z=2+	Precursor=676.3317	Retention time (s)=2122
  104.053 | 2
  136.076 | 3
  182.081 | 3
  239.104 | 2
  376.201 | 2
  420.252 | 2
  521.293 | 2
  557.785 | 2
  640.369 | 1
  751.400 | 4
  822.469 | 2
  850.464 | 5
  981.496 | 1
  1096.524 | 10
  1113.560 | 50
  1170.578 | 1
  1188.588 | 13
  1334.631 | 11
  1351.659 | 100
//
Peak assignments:
182.08: y1 +Y
239.10: y2 +G
640.37: b5
1113.56: b9
1170.58: b10 +G
751.40: b6-17
376.20: b6-17(2+)
850.46: b7-17
981.50: b8-17
1096.52: b9-17
1351.66: p
104.05: imm(M)
136.08: imm(Y)
Leading candidate: RVRNNQVMDGY (90%)
Mods: none | Chemical formula: C55H90N20O18S | Monoisotopic mass: 1350.6463 Da | Mass error: +1.9 ppm | Bond coverage: 3 of 10 | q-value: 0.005 | Measured neutral mass: 1350.649 Da | Residues the ladder does not order: R1-N5, Q6-D9

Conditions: The biological source of the sample is Homo sapiens. The sample: extract: MHC class I immunoprecipitated peptides. A protease was not used on the sample before the peptides were measured. The mass spectrometer used for acquisition was orbitrap.